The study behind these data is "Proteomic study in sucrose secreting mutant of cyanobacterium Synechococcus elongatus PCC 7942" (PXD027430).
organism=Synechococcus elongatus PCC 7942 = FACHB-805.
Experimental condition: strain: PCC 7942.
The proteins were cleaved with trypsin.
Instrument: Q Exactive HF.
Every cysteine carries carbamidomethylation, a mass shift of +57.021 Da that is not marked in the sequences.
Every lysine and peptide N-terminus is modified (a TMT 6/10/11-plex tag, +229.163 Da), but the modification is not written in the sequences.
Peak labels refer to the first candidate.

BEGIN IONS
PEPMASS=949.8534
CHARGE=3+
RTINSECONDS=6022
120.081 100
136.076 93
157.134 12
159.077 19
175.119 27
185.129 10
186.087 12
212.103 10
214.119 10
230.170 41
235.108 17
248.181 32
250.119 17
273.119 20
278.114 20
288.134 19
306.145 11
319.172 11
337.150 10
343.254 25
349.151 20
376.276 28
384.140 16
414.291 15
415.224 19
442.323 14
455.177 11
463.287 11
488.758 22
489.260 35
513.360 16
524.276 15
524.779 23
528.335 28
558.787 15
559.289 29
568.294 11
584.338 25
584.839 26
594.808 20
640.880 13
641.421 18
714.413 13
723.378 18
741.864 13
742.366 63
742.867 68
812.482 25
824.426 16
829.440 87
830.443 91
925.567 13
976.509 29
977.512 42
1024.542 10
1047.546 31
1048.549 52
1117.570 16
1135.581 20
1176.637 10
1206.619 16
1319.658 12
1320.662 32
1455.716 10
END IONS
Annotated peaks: 175.119 = y1+ +R, 319.172 = y3+ +SG, 723.378 = y7+, 824.426 = y8+ +T, 1024.542 = y10+ +SL, 343.254 = b1+ +I, 442.323 = b2+ +V, 513.360 = b3+ +A, 641.421 = b4+ +Q, 812.482 = b6+ +GN, 925.567 = b7+ +L, 1135.581 = y11-H2O+, 568.294 = y11-H2O++, 136.076 = imm(Y), 230.170 = cleaved tag
Proposed peptide: IVAQGNLNQLLTAEESLTGAYLSGR
Posterior probability: 90%
Modifications: only the fixed ones
Share of listed intensity explained: 22%
Cleavages seen: 11 of 24
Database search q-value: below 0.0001
Protein match: UvrABC system protein A (uvrA, Q31PZ0)
Species: Synechococcus elongatus
Precursor neutral mass: 2846.538 Da
Order not fixed by the main ion series: G5-N6, N8-E15, S16-L17, G19-L22, S23-G24
Apparently also in the isolation window: LANWDFASANYAAAIA/2 at m/z 949.49, with 414.291 = b2+, 528.335 = b3+, 714.413 = b4+, 829.440 = b5+, 976.509 = b6+, 1047.546 = b7+, 1319.658 = b10+